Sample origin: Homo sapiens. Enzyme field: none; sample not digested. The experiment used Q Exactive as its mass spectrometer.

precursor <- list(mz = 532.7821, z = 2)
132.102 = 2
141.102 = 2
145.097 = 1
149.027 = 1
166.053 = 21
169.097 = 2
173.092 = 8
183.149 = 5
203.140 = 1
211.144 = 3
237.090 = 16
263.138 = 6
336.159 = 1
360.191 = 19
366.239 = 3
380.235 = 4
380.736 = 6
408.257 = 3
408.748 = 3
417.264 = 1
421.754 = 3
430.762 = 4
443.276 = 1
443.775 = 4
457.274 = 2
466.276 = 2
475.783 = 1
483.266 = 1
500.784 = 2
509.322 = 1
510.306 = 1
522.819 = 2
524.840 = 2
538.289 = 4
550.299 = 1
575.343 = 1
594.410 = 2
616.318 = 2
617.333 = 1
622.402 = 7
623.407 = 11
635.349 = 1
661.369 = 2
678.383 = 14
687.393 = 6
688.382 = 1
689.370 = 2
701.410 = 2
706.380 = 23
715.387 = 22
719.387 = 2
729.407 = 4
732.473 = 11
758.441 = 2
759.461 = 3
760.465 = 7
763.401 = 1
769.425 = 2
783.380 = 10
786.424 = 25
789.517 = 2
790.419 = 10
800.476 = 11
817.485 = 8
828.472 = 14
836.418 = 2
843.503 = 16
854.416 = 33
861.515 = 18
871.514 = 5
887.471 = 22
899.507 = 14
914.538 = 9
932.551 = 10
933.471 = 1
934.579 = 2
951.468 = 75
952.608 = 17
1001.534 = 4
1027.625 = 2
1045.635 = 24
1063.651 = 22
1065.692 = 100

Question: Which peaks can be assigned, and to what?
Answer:
mz,ion
166.053,y1 +M(+15.99)
237.090,y2 +A
336.159,y3 +V
783.380,y7
854.416,y8 +A
951.468,y9 +P
211.144,b2 +LP
729.407,b7
828.472,b8 +V
899.507,b9 +A
173.092,y2-CH4SO
719.387,y7-CH4SO
790.419,y8-CH4SO
887.471,y9-CH4SO
183.149,a2
701.410,a7
800.476,a8
871.514,a9
500.784,precursor-CH4SO++
616.318,int. PAGRSF

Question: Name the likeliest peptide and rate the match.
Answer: LPAGRSFVAM(+15.99)
Estimated probability: 99%

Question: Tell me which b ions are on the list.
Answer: b2, b7, b8 and b9.

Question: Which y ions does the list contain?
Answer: y1, y2, y3, y7, y8 and y9.

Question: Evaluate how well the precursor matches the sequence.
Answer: The theoretical value, m/z 532.7815, yields a relative error of +1.1 ppm.

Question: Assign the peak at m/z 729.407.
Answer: The peak at m/z 729.407 belongs to b7, i.e. the first 7 residues (LPAGRSF), charge 1+.